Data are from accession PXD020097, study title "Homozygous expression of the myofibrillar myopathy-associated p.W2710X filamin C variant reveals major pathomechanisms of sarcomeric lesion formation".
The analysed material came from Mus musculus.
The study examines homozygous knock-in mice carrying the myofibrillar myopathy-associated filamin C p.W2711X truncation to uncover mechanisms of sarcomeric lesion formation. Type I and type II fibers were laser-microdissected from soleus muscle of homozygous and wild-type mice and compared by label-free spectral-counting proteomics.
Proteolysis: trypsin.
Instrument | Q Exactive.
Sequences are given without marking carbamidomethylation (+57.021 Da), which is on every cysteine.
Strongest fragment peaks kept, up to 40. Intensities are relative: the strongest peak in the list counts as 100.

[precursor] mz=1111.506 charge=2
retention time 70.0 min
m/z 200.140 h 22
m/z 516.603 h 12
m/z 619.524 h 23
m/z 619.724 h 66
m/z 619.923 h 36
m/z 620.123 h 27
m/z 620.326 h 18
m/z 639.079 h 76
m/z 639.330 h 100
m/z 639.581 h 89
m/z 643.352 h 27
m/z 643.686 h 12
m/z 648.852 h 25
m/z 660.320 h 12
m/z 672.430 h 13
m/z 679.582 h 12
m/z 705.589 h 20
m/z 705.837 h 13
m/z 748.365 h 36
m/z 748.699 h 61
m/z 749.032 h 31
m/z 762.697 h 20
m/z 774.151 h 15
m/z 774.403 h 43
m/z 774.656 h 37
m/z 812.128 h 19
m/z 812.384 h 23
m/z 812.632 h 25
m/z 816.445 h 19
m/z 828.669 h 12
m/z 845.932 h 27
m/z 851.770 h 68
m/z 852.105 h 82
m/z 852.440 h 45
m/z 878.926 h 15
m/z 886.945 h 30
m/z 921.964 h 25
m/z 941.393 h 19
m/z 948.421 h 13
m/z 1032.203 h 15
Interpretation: unknown
Precursor neutral mass: 2220.997 Da